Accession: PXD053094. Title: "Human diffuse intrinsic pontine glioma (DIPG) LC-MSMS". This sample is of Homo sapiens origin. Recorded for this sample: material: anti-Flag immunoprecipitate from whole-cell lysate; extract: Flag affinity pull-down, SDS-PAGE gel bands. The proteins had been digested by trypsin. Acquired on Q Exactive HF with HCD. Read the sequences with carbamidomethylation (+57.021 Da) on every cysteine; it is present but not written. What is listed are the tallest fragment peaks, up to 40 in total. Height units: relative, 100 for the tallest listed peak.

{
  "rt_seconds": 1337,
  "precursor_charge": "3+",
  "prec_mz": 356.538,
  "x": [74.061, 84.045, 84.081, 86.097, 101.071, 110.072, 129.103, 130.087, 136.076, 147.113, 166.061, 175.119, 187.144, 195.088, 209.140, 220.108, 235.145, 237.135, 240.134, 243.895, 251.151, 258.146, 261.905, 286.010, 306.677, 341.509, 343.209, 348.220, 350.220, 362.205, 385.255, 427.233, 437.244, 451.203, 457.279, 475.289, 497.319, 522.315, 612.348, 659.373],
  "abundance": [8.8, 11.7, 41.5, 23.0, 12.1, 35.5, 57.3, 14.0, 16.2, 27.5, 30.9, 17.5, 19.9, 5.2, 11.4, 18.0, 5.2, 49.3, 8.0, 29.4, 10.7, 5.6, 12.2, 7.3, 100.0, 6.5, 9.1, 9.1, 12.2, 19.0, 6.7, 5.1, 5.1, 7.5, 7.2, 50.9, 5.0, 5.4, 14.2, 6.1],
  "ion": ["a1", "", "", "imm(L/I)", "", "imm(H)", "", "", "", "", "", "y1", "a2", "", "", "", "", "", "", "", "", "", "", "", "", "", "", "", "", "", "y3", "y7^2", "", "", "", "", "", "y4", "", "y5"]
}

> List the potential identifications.
TLGHHHPIR
Reliability: 90%
Other contenders: nothing close

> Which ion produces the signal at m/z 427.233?
The peak at m/z 427.233 is y7^2: the last 7 residues (GHHHPIR), charge 2+.

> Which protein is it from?
Semaphorin-3A (SEMA3A, Q14563), residues 204 to 212.